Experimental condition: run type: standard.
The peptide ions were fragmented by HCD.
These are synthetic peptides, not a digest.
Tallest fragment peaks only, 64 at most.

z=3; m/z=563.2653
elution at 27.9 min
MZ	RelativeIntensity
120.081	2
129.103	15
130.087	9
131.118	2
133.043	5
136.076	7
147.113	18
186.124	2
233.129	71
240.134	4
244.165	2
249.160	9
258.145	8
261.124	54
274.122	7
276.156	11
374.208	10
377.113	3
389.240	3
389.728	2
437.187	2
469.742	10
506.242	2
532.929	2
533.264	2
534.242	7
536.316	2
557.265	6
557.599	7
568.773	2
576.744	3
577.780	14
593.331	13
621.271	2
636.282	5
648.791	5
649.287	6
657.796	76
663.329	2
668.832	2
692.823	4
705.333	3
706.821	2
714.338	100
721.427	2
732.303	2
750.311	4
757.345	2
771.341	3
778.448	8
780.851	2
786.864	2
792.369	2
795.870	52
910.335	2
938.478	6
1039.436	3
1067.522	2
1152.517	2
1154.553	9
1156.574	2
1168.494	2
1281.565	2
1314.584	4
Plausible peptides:
1. PYIC[Carbamidomethyl]SEC[Carbamidomethyl]GKGFIEK [99%]
Calculated monoisotopic mass: 1686.7746 Da
Precursor mass error: -0.3 ppm
Measured neutral mass: 1686.774 Da
Peaks accounted for: y12++ at 714.338 | y11++ at 657.796 | a2 at 233.129 | b2 at 261.124 | y13++ at 795.870 | y1 at 147.113 | y1-H2O at 129.103 | y10++ at 577.780 | y5 at 593.331 | y2 at 276.156 | b3 at 374.208 | y8++ at 469.742 | y10 at 1154.553 | y1-NH3 at 130.087 | y2-H2O at 258.145 | y7 at 778.448 | prec-H2O+++ iso1 at 557.599 | b4 at 534.242 | immonium Y at 136.076 | internal IC[Carbamidomethyl] at 274.122 | y8 at 938.478 | y11-NH3++ at 649.287 | prec-H2O+++ at 557.265 | immonium C(cam) at 133.043 | y11-H2O++ at 648.791 | y11 at 1314.584 | b6 at 750.311 | y3 at 389.240 | b13++ at 771.341 | internal C[Carbamidomethyl]SE at 377.113 | y12-H2O++ at 705.333 | b10++ at 576.744 | internal YIC[Carbamidomethyl] at 437.187 | y9 at 1067.522 | immonium F at 120.081 | a4 at 506.242 | y7++ at 389.728 | b5 at 621.271 | y6 at 721.427 | b12++ at 706.821 | internal GK at 186.124 | y10-H2O++ at 568.773 | y13-H2O++ at 786.864 | b6-H2O at 732.303